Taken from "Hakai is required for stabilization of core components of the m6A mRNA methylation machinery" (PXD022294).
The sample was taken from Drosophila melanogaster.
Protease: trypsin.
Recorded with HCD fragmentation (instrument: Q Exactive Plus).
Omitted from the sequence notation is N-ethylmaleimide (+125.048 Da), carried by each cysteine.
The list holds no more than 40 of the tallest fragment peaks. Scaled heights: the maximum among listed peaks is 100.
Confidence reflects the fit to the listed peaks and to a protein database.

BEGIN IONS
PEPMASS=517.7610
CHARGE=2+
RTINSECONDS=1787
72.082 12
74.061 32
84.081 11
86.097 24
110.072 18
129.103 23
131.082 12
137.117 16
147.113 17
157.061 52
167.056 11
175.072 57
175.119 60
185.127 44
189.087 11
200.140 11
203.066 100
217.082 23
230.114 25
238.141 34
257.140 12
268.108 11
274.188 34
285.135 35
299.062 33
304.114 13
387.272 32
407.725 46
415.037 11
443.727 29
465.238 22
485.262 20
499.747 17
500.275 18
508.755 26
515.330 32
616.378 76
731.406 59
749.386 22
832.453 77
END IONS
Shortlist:
1) SDTDTQLVR [near certain]
Modified residues: none
Elemental formula: C41H71N13O18
Error: +3.3 ppm
Explained intensity: 62%
Organism: Drosophila melanogaster
Order not fixed by the main ion series: S1-D2
Fragment matches:
y1 175.119
y2 274.188
y3 387.272
y4 515.330
y5 616.378
y6 731.406
y7 832.453
b2 203.066
b3 304.114
y7-18(2+) 407.725
y8-18(2+) 465.238
a2 175.072
parent-18(2+) 508.755
int(DT-28) 189.087
int(DT) 217.082
int(TQ) 230.114
Imm-V 72.082
Imm-T 74.061
Imm-L/I 86.097